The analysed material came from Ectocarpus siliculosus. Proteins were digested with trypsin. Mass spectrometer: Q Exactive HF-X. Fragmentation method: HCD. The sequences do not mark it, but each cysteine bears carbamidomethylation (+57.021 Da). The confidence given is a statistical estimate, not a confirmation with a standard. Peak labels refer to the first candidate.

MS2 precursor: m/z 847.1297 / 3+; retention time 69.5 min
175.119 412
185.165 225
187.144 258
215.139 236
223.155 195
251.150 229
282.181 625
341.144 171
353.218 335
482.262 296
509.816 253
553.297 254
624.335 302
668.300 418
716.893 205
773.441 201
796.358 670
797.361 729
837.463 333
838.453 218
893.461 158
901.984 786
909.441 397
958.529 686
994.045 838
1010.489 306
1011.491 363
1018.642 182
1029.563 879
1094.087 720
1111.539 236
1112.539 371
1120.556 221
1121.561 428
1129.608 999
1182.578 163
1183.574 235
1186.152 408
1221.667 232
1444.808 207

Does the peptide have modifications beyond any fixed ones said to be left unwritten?
No, none.

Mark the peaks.
175.119 = y1 +R, 509.816 = y9^2+, 716.893 = y13^2+, 773.441 = y14^2+ +L, 837.463 = y15^2+ +Q, 901.984 = y16^2+ +E, 958.529 = y17^2+ +I, 994.045 = y18^2+ +A, 1029.563 = y19^2+ +A, 1094.087 = y20^2+ +E, 1129.608 = y21^2+ +A, 1186.152 = y22^2+ +I, 282.181 = b3 +PAI, 353.218 = b4 +A, 482.262 = b5 +E, 553.297 = b6 +A, 624.335 = b7 +A, 893.461 = y16-NH3^2+, 223.155 = IH-CO internal, 251.150 = IH internal

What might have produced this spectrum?
PAIAEAAIEQLNNADLGGRPIHIR [confident, 99%]

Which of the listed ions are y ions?
y1, y9, y13, y14, y15, y16, y17, y18, y19, y20, y21 and y22.